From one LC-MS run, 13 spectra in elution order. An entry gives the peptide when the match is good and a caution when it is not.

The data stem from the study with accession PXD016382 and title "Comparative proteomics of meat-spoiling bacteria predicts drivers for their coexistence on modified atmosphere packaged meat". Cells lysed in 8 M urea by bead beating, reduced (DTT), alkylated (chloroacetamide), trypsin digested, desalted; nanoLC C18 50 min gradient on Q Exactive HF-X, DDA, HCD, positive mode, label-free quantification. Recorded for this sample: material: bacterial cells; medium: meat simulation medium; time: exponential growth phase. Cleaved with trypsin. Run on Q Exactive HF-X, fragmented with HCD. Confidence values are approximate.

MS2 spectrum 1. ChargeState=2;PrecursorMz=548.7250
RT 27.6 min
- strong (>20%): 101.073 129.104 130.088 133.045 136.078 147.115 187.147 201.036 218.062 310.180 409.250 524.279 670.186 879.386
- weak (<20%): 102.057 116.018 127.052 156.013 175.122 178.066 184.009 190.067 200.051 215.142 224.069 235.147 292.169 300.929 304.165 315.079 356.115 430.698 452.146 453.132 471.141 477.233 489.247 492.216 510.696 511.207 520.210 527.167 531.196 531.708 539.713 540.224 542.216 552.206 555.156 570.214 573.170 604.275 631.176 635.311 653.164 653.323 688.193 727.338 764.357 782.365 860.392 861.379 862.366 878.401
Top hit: GC[Carbamidomethyl]N[Ammonia-loss]EEDVYK (0.75)
Marked peaks: y1 147.115; y2 310.180; y3 409.250; y4 524.279; y5 653.323; y6 782.365; y7 879.386; y8^2 520.210; b2 218.062; b3 315.079; b5 573.170; b6 688.193; y1-H2O 129.104; y1-NH3 130.088; y2-H2O 292.169; y5-H2O 635.311; y6-H2O 764.357; y7-H2O 861.379; y7-NH3 862.366; y8-H2O^2 511.207; b2-H2O 200.051; b5-H2O 555.156; b6-H2O 670.186; a2 190.067; p-H2O^2 539.713; N[Ammonia-loss]EE internal 356.115; N[Ammonia-loss]EED internal 471.141; imm E 102.057; imm C(cam) 133.045; imm Y 136.078

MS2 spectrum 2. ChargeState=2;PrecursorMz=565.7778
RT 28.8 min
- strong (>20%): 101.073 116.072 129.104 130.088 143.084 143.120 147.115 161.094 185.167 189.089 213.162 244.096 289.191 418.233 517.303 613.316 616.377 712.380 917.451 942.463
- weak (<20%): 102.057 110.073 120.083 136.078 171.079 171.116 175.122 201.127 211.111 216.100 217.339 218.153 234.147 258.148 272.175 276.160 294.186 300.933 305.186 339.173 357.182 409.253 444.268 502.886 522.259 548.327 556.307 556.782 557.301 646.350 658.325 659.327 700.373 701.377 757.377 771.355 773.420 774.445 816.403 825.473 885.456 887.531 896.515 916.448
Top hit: STGDGD[Dehydrated]VVEAAK (0.45); else STGD[Dehydrated]GDVVEAAK (0.45)
Localization is not certain.
Marked peaks for the leading candidate: y1 147.115; y2 218.153; y3 289.191; y4 418.233; y5 517.303; y6 616.377; y10 942.463; y11^2 522.259; b2 189.089; y1-H2O 129.104; y1-NH3 130.088; y2-NH3 201.127; b2-H2O 171.079; a2 161.094; imm E 102.057

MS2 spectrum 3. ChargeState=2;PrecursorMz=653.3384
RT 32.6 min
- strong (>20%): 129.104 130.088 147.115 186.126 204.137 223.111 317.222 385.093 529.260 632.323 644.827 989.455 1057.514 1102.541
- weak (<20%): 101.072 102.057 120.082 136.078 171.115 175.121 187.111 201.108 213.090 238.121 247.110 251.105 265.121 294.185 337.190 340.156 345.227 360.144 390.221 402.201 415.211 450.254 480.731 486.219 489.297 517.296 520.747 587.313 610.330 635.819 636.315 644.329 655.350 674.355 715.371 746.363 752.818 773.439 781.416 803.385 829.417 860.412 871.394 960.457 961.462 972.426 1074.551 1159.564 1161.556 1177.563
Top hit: RFNVDNGGEIGK (0.99)
Marked peaks: y1 147.115; y2 204.137; y3 317.222; y7 674.355; b4 517.296; b5 632.323; b6 746.363; b7 803.385; b7^2 402.201; b8 860.412; b9 989.455; b10 1102.541; b11 1159.564; y1-H2O 129.104; y1-NH3 130.088; y2-H2O 186.126; y2-NH3 187.111; b9-NH3 972.426; a4 489.297; a9 961.462; a10 1074.551; p-H2O^2 644.329; p-NH3^2 644.827; IG internal 171.115; imm E 102.057; imm F 120.082

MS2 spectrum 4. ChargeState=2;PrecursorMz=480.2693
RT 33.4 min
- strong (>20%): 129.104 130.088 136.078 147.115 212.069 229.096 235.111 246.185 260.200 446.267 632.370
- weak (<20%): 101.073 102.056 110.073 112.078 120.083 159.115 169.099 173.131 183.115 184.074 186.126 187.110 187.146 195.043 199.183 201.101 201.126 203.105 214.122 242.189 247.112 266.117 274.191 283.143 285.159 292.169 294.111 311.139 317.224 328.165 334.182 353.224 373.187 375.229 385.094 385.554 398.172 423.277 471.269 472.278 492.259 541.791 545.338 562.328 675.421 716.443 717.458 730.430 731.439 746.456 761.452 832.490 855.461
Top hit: NNVSVAN[Deamidated]LK (0.99)
Marked peaks: y1 147.115; y2 260.200; y3 375.229; y4 446.267; y5 545.338; y6 632.370; y7 731.439; b2 229.096; b3 328.165; y1-H2O 129.104; y1-NH3 130.088; y2-H2O 242.189; b2-NH3 212.069; b3-NH3 311.139; b4-NH3 398.172; a2 201.101; VS-CO internal 159.115; VS-H2O internal 169.099; NV-CO internal 186.126; VS internal 187.110; NV internal 214.122

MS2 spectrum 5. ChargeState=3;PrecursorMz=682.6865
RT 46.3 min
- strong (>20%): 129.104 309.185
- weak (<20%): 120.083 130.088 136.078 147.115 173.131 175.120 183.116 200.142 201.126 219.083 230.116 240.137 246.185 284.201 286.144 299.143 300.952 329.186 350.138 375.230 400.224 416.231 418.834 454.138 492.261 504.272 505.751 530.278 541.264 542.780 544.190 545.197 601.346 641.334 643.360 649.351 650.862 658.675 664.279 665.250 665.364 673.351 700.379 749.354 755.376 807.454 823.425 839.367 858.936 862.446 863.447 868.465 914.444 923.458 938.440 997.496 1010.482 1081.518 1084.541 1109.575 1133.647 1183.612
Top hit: AKEASFDIVSEINHEEVK at M+1 (0.99)
Marked peaks: y1 147.115; y2 246.185; y3 375.230; y4 504.272; y5 641.334; y6 755.376; y7 868.465; y9 1084.541; y9^2 542.780; y10 1183.612; y14^2 823.425; y15^2 858.936; y16^2 923.458; y17^3 658.675; b2 200.142; b3 329.186; b4 400.224; b7 749.354; b8 862.446; y1-H2O 129.104; y1-NH3 130.088; b2-NH3 183.116; SFD internal 350.138; imm F 120.083; b8 M+1 863.447

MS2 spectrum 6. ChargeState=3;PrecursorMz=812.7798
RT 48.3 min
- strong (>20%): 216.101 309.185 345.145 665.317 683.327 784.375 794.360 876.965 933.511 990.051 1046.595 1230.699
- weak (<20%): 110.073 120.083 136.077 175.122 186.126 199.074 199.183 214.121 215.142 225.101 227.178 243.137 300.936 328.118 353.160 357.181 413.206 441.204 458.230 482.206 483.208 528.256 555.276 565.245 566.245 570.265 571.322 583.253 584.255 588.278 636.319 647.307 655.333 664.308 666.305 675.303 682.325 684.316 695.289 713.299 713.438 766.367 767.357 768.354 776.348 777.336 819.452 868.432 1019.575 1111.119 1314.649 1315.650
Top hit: TNELLLDAQAHPEKYPNLTIR (0.90)
Marked peaks: y1 175.122; y6 713.438; y10 1230.699; y14^2 819.452; y15^2 876.965; y16^2 933.511; y17^2 990.051; y18^2 1046.595; y19^2 1111.119; b2 216.101; b3 345.145; b4 458.230; b5 571.322; y3-H2O^2 186.126; b2-NH3 199.074; b3-NH3 328.118; b4-NH3 441.204; NEL internal 357.181; imm H 110.073; imm Y 136.077

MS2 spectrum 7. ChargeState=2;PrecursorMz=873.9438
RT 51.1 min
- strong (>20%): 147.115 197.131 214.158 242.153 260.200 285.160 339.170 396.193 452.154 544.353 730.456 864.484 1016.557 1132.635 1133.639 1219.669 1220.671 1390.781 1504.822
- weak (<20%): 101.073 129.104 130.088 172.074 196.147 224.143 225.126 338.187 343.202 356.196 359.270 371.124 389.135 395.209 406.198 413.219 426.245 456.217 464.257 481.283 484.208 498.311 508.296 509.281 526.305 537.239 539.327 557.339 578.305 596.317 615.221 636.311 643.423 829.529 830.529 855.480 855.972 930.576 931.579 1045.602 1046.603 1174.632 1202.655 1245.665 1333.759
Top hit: ESGDIAGTPGILVMN[Deamidated]GSK (0.85)
Marked peaks: y1 147.115; y4 406.198; y5 537.239; y6 636.311; y10 1016.557; y12 1174.632; y13 1245.665; b4 389.135; y1-H2O 129.104; y1-NH3 130.088; b4-H2O 371.124; b5-H2O 484.208

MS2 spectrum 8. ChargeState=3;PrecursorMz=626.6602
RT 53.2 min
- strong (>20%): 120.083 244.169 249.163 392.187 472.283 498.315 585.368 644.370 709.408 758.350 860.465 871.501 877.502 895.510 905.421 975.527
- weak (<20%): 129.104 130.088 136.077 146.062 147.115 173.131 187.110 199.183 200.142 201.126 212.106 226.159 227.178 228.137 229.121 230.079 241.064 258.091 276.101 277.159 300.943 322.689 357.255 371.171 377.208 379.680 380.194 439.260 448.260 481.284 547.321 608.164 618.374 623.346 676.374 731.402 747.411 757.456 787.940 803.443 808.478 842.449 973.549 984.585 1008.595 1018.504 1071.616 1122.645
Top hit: KGTGQGNDFLGW[Dioxidation]IDLPK (0.90)
Marked peaks: y1 147.115; y2 244.169; y3 357.255; y4 472.283; y5 585.368; y6 803.443; y7 860.465; y8 973.549; b8 758.350; b8^2 379.680; b9 905.421; b10 1018.504; y1-H2O 129.104; y1-NH3 130.088; y2-H2O 226.159; y7-H2O 842.449; b8-NH3^2 371.171; IDLP internal 439.260; imm F 120.083

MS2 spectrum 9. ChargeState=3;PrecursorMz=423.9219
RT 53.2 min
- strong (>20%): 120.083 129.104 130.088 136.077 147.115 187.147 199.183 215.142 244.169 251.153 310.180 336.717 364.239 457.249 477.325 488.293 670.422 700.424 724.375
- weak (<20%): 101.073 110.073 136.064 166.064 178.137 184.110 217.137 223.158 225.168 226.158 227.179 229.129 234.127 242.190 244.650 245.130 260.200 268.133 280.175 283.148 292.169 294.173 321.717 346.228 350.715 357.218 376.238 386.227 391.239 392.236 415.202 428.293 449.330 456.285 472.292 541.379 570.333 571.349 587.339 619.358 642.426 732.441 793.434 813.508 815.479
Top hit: LHLIPS[Dehydrated]GIFYK (0.85)
Marked peaks: y1 147.115; y2 310.180; y3 457.249; y3^2 229.129; y4 570.333; y7 793.434; y10^3 386.227; b2 251.153; b3 364.239; b4 477.325; b7 700.424; b7^2 350.715; b8 813.508; y1-H2O 129.104; y1-NH3 130.088; y2-H2O 292.169; b3-H2O 346.228; a2 223.158; a4 449.330; LI-CO internal 199.183; LI internal 227.179; imm H 110.073; imm F 120.083; imm Y 136.077

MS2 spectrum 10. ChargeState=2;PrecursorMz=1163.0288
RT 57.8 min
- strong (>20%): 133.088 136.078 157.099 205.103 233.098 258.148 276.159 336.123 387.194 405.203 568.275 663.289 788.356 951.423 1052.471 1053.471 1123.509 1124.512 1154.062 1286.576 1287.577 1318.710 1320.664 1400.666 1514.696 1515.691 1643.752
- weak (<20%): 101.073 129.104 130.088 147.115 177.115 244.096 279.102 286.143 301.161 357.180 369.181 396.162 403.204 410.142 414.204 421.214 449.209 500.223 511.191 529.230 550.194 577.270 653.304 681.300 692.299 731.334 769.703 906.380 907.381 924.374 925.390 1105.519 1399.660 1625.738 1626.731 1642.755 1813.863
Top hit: TMYDGLQDIYATYGYYEEK at M+2 (0.99)
Marked peaks: y1 147.115; y2 276.159; y3 405.203; y5 731.334; y6 788.356; y7 951.423; y8 1052.471; y9 1123.509; y10 1286.576; y11 1399.660; y12 1514.696; y13 1642.755; b2 233.098; b3 396.162; b4 511.191; b6 681.300; y1-H2O 129.104; y1-NH3 130.088; y2-H2O 258.148; y3-H2O 387.194; b6-H2O 663.289; b8-H2O 906.380; a2 205.103; a6 653.304; QD internal 244.096; YD internal 279.102; DGL internal 286.143; YDG internal 336.123; LQD internal 357.180; MYD internal 410.142; DGLQ internal 414.204; YDGL internal 449.209; imm Q 101.073; imm Y 136.078; b8-H2O M+1 907.381; y8 M+1 1053.471; y9 M+1 1124.512; y10 M+1 1287.577; y11 M+1 1400.666; y12 M+1 1515.691; y13 M+1 1643.752

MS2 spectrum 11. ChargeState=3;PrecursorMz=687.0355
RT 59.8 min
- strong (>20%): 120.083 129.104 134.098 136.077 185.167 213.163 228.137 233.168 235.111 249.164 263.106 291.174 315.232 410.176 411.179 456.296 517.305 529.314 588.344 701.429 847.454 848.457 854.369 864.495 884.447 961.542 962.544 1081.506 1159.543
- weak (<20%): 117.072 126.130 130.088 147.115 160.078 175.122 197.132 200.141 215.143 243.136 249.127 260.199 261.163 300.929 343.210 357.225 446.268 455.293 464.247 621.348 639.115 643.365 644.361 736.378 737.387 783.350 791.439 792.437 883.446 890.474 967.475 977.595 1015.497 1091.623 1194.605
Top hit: NKDYFDALNIYIAAGELK at M+1 (0.99)
Marked peaks: y1 147.115; y2 260.199; y4 446.268; y5 517.305; y6 588.344; y7 701.429; y8 864.495; y10 1091.623; b9 1081.506; b10 1194.605; y1-H2O 129.104; y1-NH3 130.088; imm F 120.083; imm Y 136.077

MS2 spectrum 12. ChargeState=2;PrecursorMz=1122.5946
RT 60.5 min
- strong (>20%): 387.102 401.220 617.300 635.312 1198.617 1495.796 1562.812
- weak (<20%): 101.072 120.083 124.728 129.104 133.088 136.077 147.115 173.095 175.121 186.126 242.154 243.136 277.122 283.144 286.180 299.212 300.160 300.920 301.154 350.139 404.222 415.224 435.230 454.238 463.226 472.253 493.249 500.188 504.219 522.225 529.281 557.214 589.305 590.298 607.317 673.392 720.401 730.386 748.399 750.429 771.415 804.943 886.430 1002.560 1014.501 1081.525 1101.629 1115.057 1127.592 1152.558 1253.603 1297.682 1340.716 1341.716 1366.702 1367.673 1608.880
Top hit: TAIEGYLPTVALQDLEQPER at M+1 (0.99)
Marked peaks: y1 175.121; y3 401.220; y4 529.281; y6 771.415; y8 1014.501; y9 1127.592; y10 1198.617; y11 1297.682; y13 1495.796; y14 1608.880; y14^2 804.943; b2 173.095; b3 286.180; b4 415.224; b6 635.312; b7 748.399; b5-H2O 454.238; b6-H2O 617.300; b7-H2O 730.386; a6 607.317; a7 720.401; LQ internal 242.154; IE internal 243.136; IEG internal 300.160; EGY internal 350.139; IEGY internal 463.226; imm Q 101.072; imm Y 136.077

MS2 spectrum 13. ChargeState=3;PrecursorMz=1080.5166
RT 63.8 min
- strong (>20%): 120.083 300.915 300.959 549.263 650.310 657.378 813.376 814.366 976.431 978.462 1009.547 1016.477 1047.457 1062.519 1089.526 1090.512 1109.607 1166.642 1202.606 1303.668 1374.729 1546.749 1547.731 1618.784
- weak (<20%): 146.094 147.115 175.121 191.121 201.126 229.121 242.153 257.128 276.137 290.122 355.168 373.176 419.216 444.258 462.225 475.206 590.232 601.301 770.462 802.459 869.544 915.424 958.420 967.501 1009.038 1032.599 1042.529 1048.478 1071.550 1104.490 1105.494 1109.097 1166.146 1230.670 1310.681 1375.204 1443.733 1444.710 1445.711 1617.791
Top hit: AAM[Oxidation]NADTDGLAGLQQFAGDATLLYYTSDEAK at M+2 (0.85)
Marked peaks: y1 147.115; y4 462.225; y5 549.263; y6 650.310; y7 813.376; y8 976.431; y9 1089.526; y10 1202.606; y11 1303.668; y14 1546.749; y15 1617.791; b3 290.122; b5 475.206; b6 590.232; b11 1047.457; b12 1104.490; y2-NH3 201.126; y8-H2O 958.420; GLA internal 242.153; FAG internal 276.137; imm F 120.083; b12 M+1 1105.494; y15 M+1 1618.784